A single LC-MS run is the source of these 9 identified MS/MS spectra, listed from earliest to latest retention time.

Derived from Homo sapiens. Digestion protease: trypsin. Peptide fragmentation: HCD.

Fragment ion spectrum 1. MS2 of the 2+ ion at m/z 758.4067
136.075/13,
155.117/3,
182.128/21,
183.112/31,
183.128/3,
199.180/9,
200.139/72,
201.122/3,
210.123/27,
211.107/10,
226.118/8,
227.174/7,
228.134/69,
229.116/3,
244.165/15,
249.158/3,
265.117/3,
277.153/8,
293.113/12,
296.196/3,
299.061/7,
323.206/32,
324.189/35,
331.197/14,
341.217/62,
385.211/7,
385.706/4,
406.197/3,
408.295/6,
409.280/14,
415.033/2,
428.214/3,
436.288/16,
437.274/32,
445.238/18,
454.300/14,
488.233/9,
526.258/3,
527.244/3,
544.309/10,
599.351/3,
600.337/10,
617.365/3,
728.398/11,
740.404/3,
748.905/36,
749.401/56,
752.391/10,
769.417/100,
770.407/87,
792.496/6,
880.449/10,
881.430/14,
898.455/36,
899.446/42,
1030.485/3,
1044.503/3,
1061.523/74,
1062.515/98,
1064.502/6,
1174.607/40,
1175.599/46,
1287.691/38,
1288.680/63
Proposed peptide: QVLLYEPQVNSPK via the M+1 peak
Probability correct: 0.85
Other contenders: QVLLYEPQ[Deamidated]VNSPK (confidence 0.05)
Protein match: Cullin-5 (CUL5, Q93034)
Residues: 646-658
Fragment ions for the leading candidate:
* 769.417 = y(7)
* 1061.523 = y(9)
* 200.139 = a(2)
* 228.134 = b(2)
* 341.217 = b(3)
* 749.401 = parent-NH3++
* 1174.607 = y(10)
* 1287.691 = y(11)
* 748.905 = parent-H2O++
* 898.455 = y(8)
* 324.189 = b(3)-NH3
* 323.206 = b(3)-H2O
* 437.274 = b(4)-NH3
* 210.123 = b(2)-H2O
* 445.238 = y(4)
* 436.288 = b(4)-H2O
* 244.165 = y(2)
* 331.197 = y(3)
* 881.430 = y(8)-NH3
* 454.300 = b(4)
* 136.075 = Imm-Y
* 293.113 = internal YE
* 728.398 = b(6)-H2O
* 211.107 = b(2)-NH3
* 544.309 = y(5)
* 880.449 = y(8)-H2O
* 600.337 = b(5)-NH3
* 752.391 = y(7)-NH3
* 199.180 = internal LL-CO
* 277.153 = internal LY
* 226.118 = internal PQ
* 227.174 = internal LL
* 385.211 = y(7)++
* 1044.503 = y(9)-NH3
* 526.258 = internal PQVNS
* 265.117 = internal YE-CO
* 249.158 = internal LY-CO
* 599.351 = b(5)-H2O
* 617.365 = b(5)
* 406.197 = internal LYE
* 428.214 = y(4)-NH3

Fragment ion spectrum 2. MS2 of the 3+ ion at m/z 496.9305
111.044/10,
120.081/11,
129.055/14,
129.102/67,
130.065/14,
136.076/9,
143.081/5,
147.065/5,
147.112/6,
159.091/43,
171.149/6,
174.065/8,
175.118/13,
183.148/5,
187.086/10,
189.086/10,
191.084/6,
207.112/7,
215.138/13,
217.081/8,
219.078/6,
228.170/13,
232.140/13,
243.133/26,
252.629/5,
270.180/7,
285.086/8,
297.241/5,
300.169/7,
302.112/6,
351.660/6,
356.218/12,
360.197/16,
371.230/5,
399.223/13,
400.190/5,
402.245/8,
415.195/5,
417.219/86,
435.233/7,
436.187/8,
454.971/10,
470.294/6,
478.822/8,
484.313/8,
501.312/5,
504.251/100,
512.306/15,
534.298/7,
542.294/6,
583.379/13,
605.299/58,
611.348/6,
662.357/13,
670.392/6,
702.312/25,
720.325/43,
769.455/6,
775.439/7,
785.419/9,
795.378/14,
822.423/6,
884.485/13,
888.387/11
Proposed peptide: VKLELWDTSGQGR
Probability correct: 0.98
Error: -2.4 ppm
Protein match: Ras-related protein Rab-40C (RAB40C, Q96S21)
Residues: 63-75
Fragment ions:
* 504.251 = y(5)
* 417.219 = y(4)
* 605.299 = y(6)
* 720.325 = y(7)
* 159.091 = Imm-W
* 243.133 = internal LE
* 702.312 = y(7)-H2O
* 360.197 = y(3)
* 884.485 = b(7)
* 583.379 = b(5)
* 232.140 = y(2)
* 175.118 = y(1)
* 215.138 = internal LE-CO
* 228.170 = b(2)
* 356.218 = internal LEL
* 888.387 = y(8)-H2O
* 189.086 = internal TS
* 484.313 = internal KLEL
* 217.081 = internal DT
* 300.169 = internal LW
* 769.455 = b(6)
* 470.294 = b(4)
* 302.112 = internal WD
* 542.294 = internal LELW
* 351.660 = y(7)-H2O++
* 252.629 = y(5)++
* 371.230 = internal KLE
* 400.190 = y(4)-NH3
* 415.195 = internal LWD

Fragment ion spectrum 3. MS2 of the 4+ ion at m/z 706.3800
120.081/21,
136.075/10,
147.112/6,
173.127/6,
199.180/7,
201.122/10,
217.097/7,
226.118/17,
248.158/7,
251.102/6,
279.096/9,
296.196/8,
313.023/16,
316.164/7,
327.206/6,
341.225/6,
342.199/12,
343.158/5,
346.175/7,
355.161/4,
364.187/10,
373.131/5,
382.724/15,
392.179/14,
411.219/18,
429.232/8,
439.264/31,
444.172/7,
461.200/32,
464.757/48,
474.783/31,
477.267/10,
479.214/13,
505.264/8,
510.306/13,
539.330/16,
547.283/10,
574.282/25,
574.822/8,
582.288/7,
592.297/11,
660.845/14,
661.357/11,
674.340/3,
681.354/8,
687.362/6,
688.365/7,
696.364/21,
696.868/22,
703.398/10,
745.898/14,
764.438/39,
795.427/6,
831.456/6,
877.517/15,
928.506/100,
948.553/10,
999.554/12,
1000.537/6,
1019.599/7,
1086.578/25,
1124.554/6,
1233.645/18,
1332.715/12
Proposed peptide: ALRPTPQLAAEGDAVVFSAPQEVQVTK
Probability correct: 0.99
Error: -2.3 ppm
Protein match: Tubby-related protein 4 (TULP4, Q9NRJ4)
Residues: 804-830
Fragment ions:
* 928.506 = y(8)
* 464.757 = y(8)++
* 764.438 = b(7)
* 439.264 = b(8)++
* 474.783 = b(9)++
* 1086.578 = y(10)
* 696.868 = b(14)++ isotope
* 696.364 = b(14)++
* 120.081 = Imm-F
* 1233.645 = y(11)
* 226.118 = internal PQ
* 539.330 = b(5)
* 382.724 = b(7)++
* 877.517 = b(8)
* 660.845 = b(13)++
* 745.898 = b(15)++
* 510.306 = b(10)++
* 999.554 = y(9)
* 1332.715 = y(12)
* 948.553 = b(9)
* 703.398 = y(6)
* 201.122 = internal VT
* 574.822 = b(11)++
* 681.354 = internal PQEVQV
* 1019.599 = b(10)
* 248.158 = y(2)
* 582.288 = internal PQEVQ
* 687.362 = b(14)-H2O++
* 341.225 = b(3)
* 831.456 = y(7)
* 147.112 = y(1)
* 173.127 = internal VT-CO
* 795.427 = b(16)++
* 343.158 = internal GDAV
* 355.161 = internal PQE

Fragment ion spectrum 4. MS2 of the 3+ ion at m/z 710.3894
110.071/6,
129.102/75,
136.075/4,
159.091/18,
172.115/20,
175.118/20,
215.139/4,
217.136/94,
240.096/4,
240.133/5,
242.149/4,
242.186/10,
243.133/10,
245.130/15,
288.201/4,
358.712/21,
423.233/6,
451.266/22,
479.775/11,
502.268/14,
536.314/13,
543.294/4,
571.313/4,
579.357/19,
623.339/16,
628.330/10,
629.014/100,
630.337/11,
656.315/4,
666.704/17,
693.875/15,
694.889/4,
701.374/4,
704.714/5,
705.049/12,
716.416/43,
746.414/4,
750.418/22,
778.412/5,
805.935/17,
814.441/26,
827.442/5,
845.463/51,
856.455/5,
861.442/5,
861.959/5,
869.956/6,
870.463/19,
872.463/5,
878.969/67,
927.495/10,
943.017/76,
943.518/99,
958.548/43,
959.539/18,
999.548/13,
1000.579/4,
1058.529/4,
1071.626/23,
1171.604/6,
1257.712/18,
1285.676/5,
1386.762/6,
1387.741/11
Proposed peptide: MIKEQIEWLIEHKYIR
Probability correct: 0.99
Error: -1.9 ppm
Protein match: Cullin-5 (CUL5, Q93034)
Residues: 752-767
Fragment ions:
* 629.014 = y(14)+++
* 943.518 = y(14)++ isotope
* 217.136 = a(2)
* 943.017 = y(14)++
* 878.969 = y(13)++
* 845.463 = y(6)
* 716.416 = y(5)
* 958.548 = y(7)
* 814.441 = y(12)++
* 1071.626 = y(8)
* 750.418 = y(11)++
* 451.266 = y(3)
* 358.712 = y(5)++
* 175.118 = y(1)
* 579.357 = y(4)
* 870.463 = y(13)-NH3++
* 1257.712 = y(9)
* 159.091 = Imm-W
* 805.935 = y(12)-NH3++
* 666.704 = y(15)+++
* 693.875 = y(10)++
* 245.130 = b(2)
* 502.268 = b(4)
* 536.314 = y(8)++
* 999.548 = y(15)++
* 705.049 = parent-NH3+++ isotope
* 479.775 = y(7)++
* 630.337 = b(5)
* 242.186 = internal IK
* 243.133 = internal IE
* 869.956 = y(13)-H2O++
* 110.071 = Imm-H
* 1171.604 = b(9)
* 423.233 = y(6)++
* 1386.762 = y(10)
* 827.442 = y(6)-H2O
* 704.714 = parent-NH3+++
* 872.463 = b(7)
* 1058.529 = b(8)
* 288.201 = y(2)
* 136.075 = Imm-Y
* 215.139 = internal IE-CO
* 242.149 = internal QI

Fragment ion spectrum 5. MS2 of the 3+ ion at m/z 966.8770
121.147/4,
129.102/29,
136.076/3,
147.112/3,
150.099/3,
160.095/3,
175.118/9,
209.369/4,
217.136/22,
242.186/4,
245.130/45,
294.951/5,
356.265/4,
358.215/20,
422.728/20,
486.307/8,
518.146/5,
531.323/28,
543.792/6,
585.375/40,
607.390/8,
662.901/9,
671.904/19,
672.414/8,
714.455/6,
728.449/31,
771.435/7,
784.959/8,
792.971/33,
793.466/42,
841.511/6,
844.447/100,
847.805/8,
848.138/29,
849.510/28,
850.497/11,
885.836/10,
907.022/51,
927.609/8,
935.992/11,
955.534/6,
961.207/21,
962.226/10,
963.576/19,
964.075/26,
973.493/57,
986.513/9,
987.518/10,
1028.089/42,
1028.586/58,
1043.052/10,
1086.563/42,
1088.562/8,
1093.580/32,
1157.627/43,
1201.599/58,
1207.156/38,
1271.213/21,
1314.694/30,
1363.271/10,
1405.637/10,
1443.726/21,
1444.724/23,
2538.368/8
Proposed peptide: MLIKVKTLTGKEIEIDIEPTDKVER
Probability correct: 0.99
Error: -1.9 ppm
Protein match: Ubiquitin-like protein NEDD8 (NEDD8, Q15843)
Residues: 1-25
Fragment ions:
* 844.447 = y(7)
* 1028.586 = b(18)++ isotope
* 1201.599 = y(10)
* 973.493 = y(8)
* 907.022 = b(16)++
* 245.130 = b(2)
* 1157.627 = y(20)++
* 1086.563 = y(9)
* 793.466 = b(14)++ isotope
* 1028.089 = b(18)++
* 585.375 = b(5)
* 1207.156 = y(21)++
* 792.971 = b(14)++
* 1093.580 = y(19)++
* 728.449 = b(13)++
* 1314.694 = y(11)
* 849.510 = b(15)++
* 531.323 = y(4)
* 964.075 = b(17)++ isotope
* 1444.724 = y(12) isotope
* 217.136 = a(2)
* 1443.726 = y(12)
* 961.207 = parent-NH3+++
* 1271.213 = y(22)++
* 422.728 = y(7)++
* 358.215 = b(3)
* 963.576 = b(17)++
* 671.904 = b(12)++
* 935.992 = y(16)++
* 1043.052 = y(18)++
* 986.513 = y(17)++
* 175.118 = y(1)
* 662.901 = b(12)-H2O++
* 927.609 = b(8)
* 486.307 = b(4)
* 847.805 = y(22)+++
* 607.390 = b(11)++
* 543.792 = y(9)++
* 356.265 = internal KVK
* 242.186 = internal IK

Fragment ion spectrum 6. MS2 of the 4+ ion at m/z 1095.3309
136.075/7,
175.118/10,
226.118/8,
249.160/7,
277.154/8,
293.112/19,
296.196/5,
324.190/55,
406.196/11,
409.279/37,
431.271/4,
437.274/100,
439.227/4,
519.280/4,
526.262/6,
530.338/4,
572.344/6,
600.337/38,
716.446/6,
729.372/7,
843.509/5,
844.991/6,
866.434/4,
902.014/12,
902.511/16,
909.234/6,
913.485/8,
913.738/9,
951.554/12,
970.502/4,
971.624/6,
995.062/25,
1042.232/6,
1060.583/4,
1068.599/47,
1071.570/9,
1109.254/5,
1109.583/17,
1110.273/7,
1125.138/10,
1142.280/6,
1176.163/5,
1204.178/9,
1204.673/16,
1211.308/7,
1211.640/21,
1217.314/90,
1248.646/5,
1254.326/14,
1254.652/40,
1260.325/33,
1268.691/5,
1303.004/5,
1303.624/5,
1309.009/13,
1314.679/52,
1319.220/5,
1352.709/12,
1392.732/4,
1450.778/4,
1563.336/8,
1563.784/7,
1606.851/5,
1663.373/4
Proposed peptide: [Gln->pyro-Glu]-QVLLYEPQVNSPKDFTEGTLFSVNQEFSLIKNAKVQKR
Probability correct: 0.99
Error: -1.5 ppm
Protein match: Cullin-5 (CUL5, Q93034)
Residues: 646-683
Fragment ions:
* 437.274 = b(4)
* 1217.314 = y(32)+++
* 324.190 = b(3)
* 1314.679 = y(34)+++
* 1068.599 = y(18)++
* 600.337 = b(5)
* 409.279 = a(4)
* 1260.325 = y(33)+++
* 995.062 = y(17)++
* 293.112 = internal YE
* 1109.583 = y(29)+++ isotope
* 902.511 = y(15)++ isotope
* 1204.673 = y(21)++ isotope
* 951.554 = y(16)++
* 902.014 = y(15)++
* 406.196 = internal LYE
* 1125.138 = y(19)++
* 175.118 = y(1)
* 1204.178 = y(21)++
* 277.154 = internal LY
* 226.118 = internal PQ
* 249.160 = internal LY-CO
* 136.075 = Imm-Y
* 729.372 = b(6)
* 572.344 = a(5)
* 1042.232 = y(27)+++
* 844.991 = y(14)++
* 1142.280 = y(30)+++
* 526.262 = internal PQVNS
* 716.446 = y(12)++
* 1268.691 = y(22)++
* 1319.220 = y(23)++
* 296.196 = a(3)
* 843.509 = y(7)
* 1109.254 = y(29)+++
* 530.338 = y(4)
* 519.280 = internal LLYE
* 1663.373 = y(29)++
* 431.271 = y(3)
* 439.227 = internal PQVN

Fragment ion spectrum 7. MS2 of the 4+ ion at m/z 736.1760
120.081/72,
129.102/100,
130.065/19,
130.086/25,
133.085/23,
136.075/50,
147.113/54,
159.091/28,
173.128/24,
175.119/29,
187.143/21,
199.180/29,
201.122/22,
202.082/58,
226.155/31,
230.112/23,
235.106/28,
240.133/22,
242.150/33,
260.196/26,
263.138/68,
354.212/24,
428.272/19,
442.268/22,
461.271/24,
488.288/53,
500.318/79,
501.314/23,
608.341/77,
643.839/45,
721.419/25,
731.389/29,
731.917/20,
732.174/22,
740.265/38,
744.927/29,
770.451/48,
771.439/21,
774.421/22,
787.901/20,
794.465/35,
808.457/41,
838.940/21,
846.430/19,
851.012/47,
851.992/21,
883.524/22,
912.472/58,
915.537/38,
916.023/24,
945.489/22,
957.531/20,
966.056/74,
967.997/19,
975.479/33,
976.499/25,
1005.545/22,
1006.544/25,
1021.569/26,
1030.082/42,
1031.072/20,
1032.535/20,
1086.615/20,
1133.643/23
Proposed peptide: KKISNAQLQTELVEILKNMFLPQKK
Probability correct: 0.99
Error: -2.9 ppm
Protein match: Cullin-5 (CUL5, Q93034)
Residues: 727-751
Fragment ions:
* 129.102 = b(2)++
* 500.318 = y(4)
* 966.056 = y(16)++
* 120.081 = Imm-F
* 147.113 = y(1)
* 770.451 = b(7)
* 851.012 = y(14)++
* 1030.082 = y(17)++
* 915.537 = y(15)++
* 794.465 = y(13)++
* 242.150 = y(4)-NH3++
* 744.927 = y(12)++
* 1021.569 = y(17)-NH3++
* 130.086 = y(1)-NH3
* 1006.544 = y(8) isotope
* 354.212 = internal PQK
* 1133.643 = y(9)
* 442.268 = b(8)++
* 732.174 = parent-NH3++++ isotope
* 1005.545 = y(8)
* 883.524 = b(8)
* 1086.615 = y(18)++
* 957.531 = y(16)-NH3++
* 731.917 = parent-NH3++++

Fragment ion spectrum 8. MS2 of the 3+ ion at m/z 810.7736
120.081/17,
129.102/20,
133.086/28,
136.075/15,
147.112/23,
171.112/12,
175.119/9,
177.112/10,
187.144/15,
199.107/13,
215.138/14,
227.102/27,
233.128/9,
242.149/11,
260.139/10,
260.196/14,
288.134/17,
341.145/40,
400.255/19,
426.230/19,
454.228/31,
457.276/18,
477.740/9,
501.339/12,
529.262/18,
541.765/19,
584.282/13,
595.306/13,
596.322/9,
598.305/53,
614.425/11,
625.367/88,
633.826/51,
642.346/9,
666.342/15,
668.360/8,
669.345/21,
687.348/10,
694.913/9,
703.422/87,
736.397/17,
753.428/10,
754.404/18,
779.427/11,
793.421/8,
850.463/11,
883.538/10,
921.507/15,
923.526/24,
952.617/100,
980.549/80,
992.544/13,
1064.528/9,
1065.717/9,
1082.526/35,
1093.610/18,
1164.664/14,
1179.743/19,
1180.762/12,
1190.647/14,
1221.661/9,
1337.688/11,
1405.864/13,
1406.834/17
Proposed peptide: TWGPAAGLEAQLAALGLGQPAGPGVK
Probability correct: 0.90
Error: -3.2 ppm
Protein match: Suppressor of cytokine signaling 7 (SOCS7, O14512)
Residues: 49-74
Fragment ions:
* 625.367 = y(7)
* 980.549 = y(11)
* 1082.526 = b(11)
* 923.526 = y(10)
* 147.112 = y(1)
* 129.102 = y(1)-H2O
* 400.255 = y(4)
* 457.276 = y(5)
* 288.134 = b(2)
* 736.397 = y(8)-NH3
* 1164.664 = y(13)
* 584.282 = b(6)
* 242.149 = internal AGL
* 1337.688 = b(14)
* 753.428 = y(8)
* 260.139 = a(2)
* 793.421 = y(9)-NH3

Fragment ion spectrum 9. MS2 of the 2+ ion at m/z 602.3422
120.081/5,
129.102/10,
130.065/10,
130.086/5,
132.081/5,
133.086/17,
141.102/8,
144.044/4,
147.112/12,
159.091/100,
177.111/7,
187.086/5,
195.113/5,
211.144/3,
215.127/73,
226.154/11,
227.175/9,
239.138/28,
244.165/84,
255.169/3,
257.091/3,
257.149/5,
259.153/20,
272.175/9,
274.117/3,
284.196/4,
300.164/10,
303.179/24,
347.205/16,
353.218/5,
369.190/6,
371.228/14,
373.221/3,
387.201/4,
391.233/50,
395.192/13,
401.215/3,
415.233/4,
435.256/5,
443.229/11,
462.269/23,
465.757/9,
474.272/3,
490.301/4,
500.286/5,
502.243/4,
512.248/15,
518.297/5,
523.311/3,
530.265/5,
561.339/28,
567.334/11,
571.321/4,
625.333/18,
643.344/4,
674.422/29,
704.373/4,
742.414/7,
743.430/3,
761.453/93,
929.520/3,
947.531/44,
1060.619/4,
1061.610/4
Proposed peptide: [Acetyl]-TLWSLVAFPK
Probability correct: 0.99
Error: -0.1 ppm
Protein match: Cullin-5 (CUL5, Q93034)
Residues: 633-642
Fragment ions:
* 159.091 = Imm-W
* 761.453 = y(7)
* 244.165 = y(2)
* 391.233 = y(3)
* 947.531 = y(8)
* 674.422 = y(6)
* 239.138 = b(2)-H2O
* 561.339 = y(5)
* 462.269 = y(4)
* 625.333 = b(5)-H2O
* 512.248 = b(4)-H2O
* 371.228 = internal SLVA
* 147.112 = y(1)
* 443.229 = b(3)
* 226.154 = y(2)-H2O
* 129.102 = y(1)-H2O
* 465.757 = y(8)-NH3++
* 742.414 = b(6)
* 369.190 = internal LWS-H2O
* 120.081 = Imm-F
* 500.286 = internal LWSL
* 530.265 = b(4)
* 257.149 = b(2)
* 130.086 = y(1)-NH3
* 415.233 = a(3)
* 387.201 = internal LWS
* 643.344 = b(5)
* 1060.619 = y(9)
* 284.196 = internal LVA
* 274.117 = internal WS
* 373.221 = y(3)-H2O
* 474.272 = y(8)++
* 929.520 = y(8)-H2O